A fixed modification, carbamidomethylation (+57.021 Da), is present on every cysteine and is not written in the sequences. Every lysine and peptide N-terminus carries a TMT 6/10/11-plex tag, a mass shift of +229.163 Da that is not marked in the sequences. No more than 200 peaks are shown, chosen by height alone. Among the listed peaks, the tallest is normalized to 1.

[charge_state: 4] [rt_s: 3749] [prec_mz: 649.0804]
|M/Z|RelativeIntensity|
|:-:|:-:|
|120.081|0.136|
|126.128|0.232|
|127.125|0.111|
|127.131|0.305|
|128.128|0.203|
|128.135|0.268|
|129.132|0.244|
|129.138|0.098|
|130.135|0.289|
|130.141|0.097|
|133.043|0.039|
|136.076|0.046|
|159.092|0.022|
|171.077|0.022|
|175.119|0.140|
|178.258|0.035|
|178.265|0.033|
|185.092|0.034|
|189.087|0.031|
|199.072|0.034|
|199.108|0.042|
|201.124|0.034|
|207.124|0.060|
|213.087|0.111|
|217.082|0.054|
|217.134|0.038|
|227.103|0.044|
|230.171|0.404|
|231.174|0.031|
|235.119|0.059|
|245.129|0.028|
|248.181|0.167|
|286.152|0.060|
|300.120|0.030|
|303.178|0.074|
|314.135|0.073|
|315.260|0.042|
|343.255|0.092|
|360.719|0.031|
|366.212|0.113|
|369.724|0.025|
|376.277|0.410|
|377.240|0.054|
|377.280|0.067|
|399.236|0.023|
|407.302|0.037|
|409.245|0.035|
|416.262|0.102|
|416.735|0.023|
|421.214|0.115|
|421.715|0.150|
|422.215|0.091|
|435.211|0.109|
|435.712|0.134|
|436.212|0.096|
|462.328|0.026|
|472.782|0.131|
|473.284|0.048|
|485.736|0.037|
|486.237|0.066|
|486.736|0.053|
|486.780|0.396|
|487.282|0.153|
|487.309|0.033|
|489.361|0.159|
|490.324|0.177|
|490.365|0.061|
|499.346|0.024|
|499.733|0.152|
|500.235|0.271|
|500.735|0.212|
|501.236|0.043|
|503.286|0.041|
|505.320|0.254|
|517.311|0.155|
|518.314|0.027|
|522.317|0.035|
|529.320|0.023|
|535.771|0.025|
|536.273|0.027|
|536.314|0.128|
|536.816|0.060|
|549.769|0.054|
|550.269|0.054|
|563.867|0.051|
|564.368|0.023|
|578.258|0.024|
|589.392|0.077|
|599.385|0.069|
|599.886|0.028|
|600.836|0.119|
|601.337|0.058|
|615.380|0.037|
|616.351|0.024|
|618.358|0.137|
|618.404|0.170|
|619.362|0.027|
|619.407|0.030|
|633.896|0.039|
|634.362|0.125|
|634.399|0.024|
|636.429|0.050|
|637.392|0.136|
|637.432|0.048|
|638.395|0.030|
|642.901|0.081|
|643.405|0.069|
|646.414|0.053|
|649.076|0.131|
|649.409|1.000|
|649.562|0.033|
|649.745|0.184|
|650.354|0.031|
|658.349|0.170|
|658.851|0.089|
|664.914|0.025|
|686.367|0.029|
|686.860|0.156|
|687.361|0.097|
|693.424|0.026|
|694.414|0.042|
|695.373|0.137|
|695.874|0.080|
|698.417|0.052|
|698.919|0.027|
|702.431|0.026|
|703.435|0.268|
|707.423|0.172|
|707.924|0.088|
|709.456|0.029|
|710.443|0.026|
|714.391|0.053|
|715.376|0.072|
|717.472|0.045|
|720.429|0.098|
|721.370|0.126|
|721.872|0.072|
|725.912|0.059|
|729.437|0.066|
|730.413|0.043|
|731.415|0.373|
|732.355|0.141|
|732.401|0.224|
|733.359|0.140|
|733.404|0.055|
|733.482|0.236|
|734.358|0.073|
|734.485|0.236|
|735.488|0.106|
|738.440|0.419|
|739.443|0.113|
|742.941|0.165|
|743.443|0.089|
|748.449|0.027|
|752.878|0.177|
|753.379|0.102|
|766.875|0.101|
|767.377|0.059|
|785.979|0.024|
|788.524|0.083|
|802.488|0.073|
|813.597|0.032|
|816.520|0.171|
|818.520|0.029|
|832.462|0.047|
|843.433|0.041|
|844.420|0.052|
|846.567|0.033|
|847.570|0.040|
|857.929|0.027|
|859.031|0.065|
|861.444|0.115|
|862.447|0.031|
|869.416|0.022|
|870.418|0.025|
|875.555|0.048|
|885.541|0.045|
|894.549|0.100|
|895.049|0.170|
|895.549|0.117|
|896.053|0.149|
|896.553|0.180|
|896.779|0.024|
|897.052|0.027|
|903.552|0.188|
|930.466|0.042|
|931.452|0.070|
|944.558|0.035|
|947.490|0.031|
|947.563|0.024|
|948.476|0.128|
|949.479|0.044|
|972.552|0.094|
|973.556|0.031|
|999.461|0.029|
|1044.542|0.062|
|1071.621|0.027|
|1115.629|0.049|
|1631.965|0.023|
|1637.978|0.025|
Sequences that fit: {"FIFTPHVEDGCLSENTTLQR": "99%"}
Calculated monoisotopic mass: 2592.2845 Da | Share of listed intensity explained: 38% | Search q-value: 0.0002
Fragment annotation: immonium F (120.081) | reporter (126.128) | reporter (127.125) | reporter (127.131) | reporter (128.128) | reporter (128.135) | reporter (129.132) | reporter (129.138) | reporter (130.135) | reporter (130.141) | immonium C(cam) (133.043) | y1 (175.119) | whole tag (230.171) | whole tag isotope (231.174) | y2-NH3 (286.152) | y2 (303.178) | b1 (377.240) | y3-NH3 (399.236) | y3 (416.262) | a2 (462.328) | b6++ (486.780) | b6++ isotope (487.282) | b2 (490.324) | y4 (517.311) | y4 isotope (518.314) | b7++ (536.314) | b7++ isotope (536.816) | PHVED internal (578.258) | b8++ (600.836) | b8++ isotope (601.337) | y5 (618.358) | y5 isotope (619.362) | b3 (637.392) | b3 isotope (638.395) | prec++++ (649.076) | b9++ (658.349) | b9++ isotope (658.851) | b10++ (686.860) | b10++ isotope (687.361) | a4 (710.443) | y6-H2O (714.391) | y6-NH3 (715.376) | b4-H2O (720.429) | y6 (732.401) | y6 isotope (733.404) | b4 (738.440) | b4 isotope (739.443) | b11++ (766.875) | b11++ isotope (767.377) | y7-H2O (843.433) | y7-NH3 (844.420) | b13-H2O++ (857.929) | y7 (861.444) | y7 isotope (862.447) | y8-H2O (930.466) | b14++ (931.452) | a6 (944.558) | y8 (948.476) | y8 isotope (949.479) | b6 (972.552) | b6 isotope (973.556) | y9-NH3 (1044.542) | b7 (1071.621)
Further peaks fit a co-eluting peptide: IFVGGLSPDTPEEK/3 at m/z 649.70, with y1 (376.277) | y2 (505.320) | b3 (589.392) | y3 (634.362) | b4 (646.414) | b5 (703.435) | y4 (731.415) | b6 (816.520) | y5 (832.462) | b7 (903.552) | y6 (947.490) | b9 (1115.629)

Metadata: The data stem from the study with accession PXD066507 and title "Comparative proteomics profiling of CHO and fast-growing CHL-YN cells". The sample is from Cricetulus griseus. Experimental condition: tmt channels: CHO-K1-IgG cells, CHL-YN-IgG cells, lung tissue (triplicates); fraction: 12. Digest: trypsin. Instrument and fragmentation method: Orbitrap Fusion Lumos, HCD.